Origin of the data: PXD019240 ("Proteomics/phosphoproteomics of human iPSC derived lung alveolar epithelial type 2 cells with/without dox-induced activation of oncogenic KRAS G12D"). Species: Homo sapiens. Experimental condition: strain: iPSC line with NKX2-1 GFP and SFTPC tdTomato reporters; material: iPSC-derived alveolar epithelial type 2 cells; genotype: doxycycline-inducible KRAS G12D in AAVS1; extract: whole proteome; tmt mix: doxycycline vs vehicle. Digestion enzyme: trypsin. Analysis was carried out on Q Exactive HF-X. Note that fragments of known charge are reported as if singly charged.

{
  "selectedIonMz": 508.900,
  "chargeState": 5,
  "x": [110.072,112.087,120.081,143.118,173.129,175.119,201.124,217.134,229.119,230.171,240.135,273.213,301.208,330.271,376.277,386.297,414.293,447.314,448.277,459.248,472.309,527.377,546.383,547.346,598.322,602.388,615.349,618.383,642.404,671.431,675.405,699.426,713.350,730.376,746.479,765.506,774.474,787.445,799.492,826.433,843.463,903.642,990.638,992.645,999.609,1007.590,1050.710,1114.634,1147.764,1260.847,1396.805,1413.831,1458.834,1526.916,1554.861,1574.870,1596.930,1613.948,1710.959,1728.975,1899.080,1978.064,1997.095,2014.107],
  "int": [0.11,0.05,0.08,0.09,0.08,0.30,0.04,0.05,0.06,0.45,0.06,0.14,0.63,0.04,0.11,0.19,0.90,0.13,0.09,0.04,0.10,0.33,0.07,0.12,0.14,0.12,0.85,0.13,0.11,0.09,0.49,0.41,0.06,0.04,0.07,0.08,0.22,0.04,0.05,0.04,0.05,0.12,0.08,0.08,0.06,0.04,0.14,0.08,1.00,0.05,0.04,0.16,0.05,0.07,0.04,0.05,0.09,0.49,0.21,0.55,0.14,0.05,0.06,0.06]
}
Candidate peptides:
1) [TMT6plex]-AILN[Deamidated]GIDSINK[TMT6plex]VLDHFRR, probability 0.99
Mods: a TMT 6/10/11-plex tag on the N-terminus, deamidation on N4 and a TMT 6/10/11-plex tag on K11
Formula: C108[13C]8H192N30[15N]2O31
Theoretical neutral mass: 2539.4640 Da
Bond coverage: 13 of 17
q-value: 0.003
Protein match: Structural maintenance of chromosomes protein 3 (SMC3, Q9UQE7)
Residues: 504-521
Order not shown by the fragments: N10-V12, H15-R17
Peak labels: immonium H = 110.072; immonium R-NH3 = 112.087; immonium F = 120.081; int. SI-CO = 173.129; y1 = 175.119; int. SI = 201.124; int. LN[Deamidated] = 229.119; whole tag = 230.171; a1 = 273.213; b1 = 301.208; a2 = 386.297; b2 = 414.293; int. NK[TMT6plex] = 472.309; b3 = 527.377; y4-NH3 = 598.322; y4 = 615.349; b4 = 642.404; a5 = 671.431; b5 = 699.426; y5-NH3 = 713.350; y5 = 730.376; y6-NH3 = 826.433; y6 = 843.463; y9-NH3 = 1396.805; y9 = 1413.831; y10 = 1526.916; y11-NH3 = 1596.930; y11 = 1613.948; y12-H2O = 1710.959; y12 = 1728.975; y14 = 1899.080; y15-NH3 = 1997.095; y15 = 2014.107